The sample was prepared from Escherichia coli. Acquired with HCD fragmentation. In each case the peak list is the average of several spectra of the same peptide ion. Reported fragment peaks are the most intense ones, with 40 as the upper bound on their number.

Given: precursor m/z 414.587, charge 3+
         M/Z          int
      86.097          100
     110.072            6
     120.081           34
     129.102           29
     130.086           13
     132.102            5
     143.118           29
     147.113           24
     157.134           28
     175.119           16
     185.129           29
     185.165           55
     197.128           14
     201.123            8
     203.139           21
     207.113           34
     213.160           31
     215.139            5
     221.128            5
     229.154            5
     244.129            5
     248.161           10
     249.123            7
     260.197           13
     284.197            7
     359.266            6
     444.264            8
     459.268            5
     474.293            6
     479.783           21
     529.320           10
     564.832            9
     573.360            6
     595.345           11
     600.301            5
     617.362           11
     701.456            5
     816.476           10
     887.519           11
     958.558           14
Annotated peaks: {"y1": 147.113, "y2": 260.197, "y3": 359.266, "y4": 474.293, "y5": 573.360, "y6": 701.456, "y7": 816.476, "y8": 887.519, "y8²⁺": 444.264, "y9": 958.558, "y9²⁺": 479.783, "y10²⁺": 529.320, "y11²⁺": 564.832, "b2": 185.129, "b3": 284.197, "y1-H2O": 129.102, "y1-NH3": 130.086, "a2": 157.134, "internal VL-CO": 185.165, "internal VL": 213.160, "internal DK": 244.129, "imm. L/I": 86.097}
Interpretation: IAVAADKVDVLK
Confidence: high, 99%
Not ruled out: nothing close
Elemental formula: C56H100N14O17; From protein: Cytosol non-specific dipeptidase (pepD, P15288); Species: Escherichia coli; Residues the ladder does not order: none